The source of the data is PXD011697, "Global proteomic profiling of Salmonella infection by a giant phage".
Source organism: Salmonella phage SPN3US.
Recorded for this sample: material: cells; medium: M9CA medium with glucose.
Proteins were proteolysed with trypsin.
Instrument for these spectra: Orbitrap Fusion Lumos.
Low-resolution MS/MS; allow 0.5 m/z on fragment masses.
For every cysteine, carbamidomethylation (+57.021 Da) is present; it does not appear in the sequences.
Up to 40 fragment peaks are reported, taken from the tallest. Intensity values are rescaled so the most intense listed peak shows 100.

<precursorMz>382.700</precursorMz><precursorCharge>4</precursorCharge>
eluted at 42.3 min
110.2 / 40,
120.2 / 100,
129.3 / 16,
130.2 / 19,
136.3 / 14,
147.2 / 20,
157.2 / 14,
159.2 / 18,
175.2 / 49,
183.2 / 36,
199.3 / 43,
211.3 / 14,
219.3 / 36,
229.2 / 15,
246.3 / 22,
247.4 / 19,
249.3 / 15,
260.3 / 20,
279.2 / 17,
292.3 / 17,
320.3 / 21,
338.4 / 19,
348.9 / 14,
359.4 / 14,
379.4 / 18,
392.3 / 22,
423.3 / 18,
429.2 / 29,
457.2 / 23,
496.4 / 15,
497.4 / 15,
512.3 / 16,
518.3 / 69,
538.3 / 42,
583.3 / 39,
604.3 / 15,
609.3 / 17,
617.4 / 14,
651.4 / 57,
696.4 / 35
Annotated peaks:
y1 +R: 175.2
y2 +A: 246.3
y4 +EH: 512.3
y5 +A: 583.3
y5(2+): 292.3
y6 +L: 696.4
y6(2+): 348.9
b3 +EAH: 338.4
y1-H2O: 157.2
b3-H2O: 320.3
b4-H2O: 457.2
b5-H2O: 604.3
y2-NH3 or b4-H2O(2+): 229.2
H immonium: 110.2
F immonium: 120.2
Sequence: EAHHFPILAEHAR
ID confidence: secure, 99%
Not ruled out: none
Modifications: none
Calculated monoisotopic mass: 1526.7742 Da
Share of listed intensity explained: 42%